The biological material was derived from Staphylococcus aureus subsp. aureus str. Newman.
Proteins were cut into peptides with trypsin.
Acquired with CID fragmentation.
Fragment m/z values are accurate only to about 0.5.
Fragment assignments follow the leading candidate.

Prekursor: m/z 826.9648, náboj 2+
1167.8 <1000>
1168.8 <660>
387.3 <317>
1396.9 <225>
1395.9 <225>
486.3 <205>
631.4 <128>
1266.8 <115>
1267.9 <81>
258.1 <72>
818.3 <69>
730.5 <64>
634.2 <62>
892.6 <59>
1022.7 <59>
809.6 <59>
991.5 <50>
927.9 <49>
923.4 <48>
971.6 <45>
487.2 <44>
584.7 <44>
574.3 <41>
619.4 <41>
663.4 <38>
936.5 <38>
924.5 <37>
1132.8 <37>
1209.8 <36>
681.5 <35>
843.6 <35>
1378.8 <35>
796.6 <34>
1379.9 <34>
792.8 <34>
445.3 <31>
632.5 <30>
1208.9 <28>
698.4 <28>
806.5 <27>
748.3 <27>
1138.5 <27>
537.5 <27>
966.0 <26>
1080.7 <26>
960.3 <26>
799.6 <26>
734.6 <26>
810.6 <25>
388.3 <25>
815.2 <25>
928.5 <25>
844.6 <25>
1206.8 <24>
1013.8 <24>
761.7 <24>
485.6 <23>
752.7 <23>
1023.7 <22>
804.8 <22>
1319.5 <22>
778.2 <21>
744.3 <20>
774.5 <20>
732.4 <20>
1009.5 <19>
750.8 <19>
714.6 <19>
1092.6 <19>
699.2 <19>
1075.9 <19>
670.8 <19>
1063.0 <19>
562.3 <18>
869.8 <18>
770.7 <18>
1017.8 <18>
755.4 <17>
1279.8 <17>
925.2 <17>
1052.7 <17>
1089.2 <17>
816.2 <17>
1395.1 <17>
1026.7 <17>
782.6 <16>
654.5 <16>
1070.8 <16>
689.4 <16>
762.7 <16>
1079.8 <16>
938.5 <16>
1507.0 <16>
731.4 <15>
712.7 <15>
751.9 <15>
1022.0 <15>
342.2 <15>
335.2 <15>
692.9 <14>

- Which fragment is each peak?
  - 445.3: y(5)
- 574.3: y(6) +E
- 631.4: y(7) +G
- 730.5: y(8) +V
- 843.6: y(9) +L
- 971.6: y(10) +Q
- 1167.8: y(12) +PV
- 1266.8: y(13) +V
- 1395.9: y(14) +E
- 387.3: b(3) +(cam)-TVE
- 486.3: b(4) +V
- 923.4: b(8)
- 1022.7: b(9) +V
- 1208.9: b(11) +GE
- 388.3: b(3) 13C
- 487.2: b(4) 13C
- 632.5: y(7) 13C
- 731.4: y(8) 13C
- 1023.7: b(9) 13C
- 1168.8: y(12) 13C
- 1267.9: y(13) 13C
- 1396.9: y(14) 13C

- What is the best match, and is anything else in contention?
  (cam)-TVEVPVQLVGEAVGAK [very likely, 85%] / something else [long shot, 15%]

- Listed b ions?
  b3, b4, b8, b9 and b11.

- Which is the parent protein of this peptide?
  Large ribosomal subunit protein bL25 (rplY, Q99WA2), residues 101 to 116.

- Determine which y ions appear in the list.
  y5, y6, y7, y8, y9, y10, y12, y13 and y14.

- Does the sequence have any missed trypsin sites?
  No missed cleavages.